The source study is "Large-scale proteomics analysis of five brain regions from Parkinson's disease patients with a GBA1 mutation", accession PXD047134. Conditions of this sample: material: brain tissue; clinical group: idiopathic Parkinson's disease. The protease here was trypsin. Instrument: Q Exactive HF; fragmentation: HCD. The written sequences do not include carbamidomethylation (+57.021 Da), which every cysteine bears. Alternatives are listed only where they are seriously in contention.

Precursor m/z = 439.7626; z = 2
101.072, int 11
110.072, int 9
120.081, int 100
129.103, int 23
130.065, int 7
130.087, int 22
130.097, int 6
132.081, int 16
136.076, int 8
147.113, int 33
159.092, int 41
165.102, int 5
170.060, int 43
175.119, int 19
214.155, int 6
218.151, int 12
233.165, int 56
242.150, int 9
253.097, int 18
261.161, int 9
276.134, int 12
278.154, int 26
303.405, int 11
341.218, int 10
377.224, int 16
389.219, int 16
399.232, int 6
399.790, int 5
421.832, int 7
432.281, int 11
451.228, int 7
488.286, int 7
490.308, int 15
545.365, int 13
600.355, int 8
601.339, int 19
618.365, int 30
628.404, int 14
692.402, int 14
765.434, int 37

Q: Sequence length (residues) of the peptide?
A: 7 residues long.

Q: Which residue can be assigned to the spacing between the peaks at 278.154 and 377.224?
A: The match is valine (V): gap 99.070, residue mass 99.068.

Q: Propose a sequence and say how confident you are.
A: {"LFQLVMK": 0.99}

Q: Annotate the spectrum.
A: 147.113 is y1 | 278.154 is y2 | 377.224 is y3 | 490.308 is y4 | 618.365 is y5 | 765.434 is y6 | 261.161 is b2 | 389.219 is b3 | 129.103 is y1-H2O | 130.087 is y1-NH3 | 601.339 is y5-NH3 | 233.165 is a2 | 214.155 is int. QL-CO | 242.150 is int. QL | 276.134 is int. FQ | 341.218 is int. QLV | 488.286 is int. FQLV | 101.072 is imm(Q) | 120.081 is imm(F)

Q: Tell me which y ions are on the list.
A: y1, y2, y3, y4, y5 and y6.

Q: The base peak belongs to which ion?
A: m/z 120.081 represents imm(F), namely the immonium ion of phenylalanine.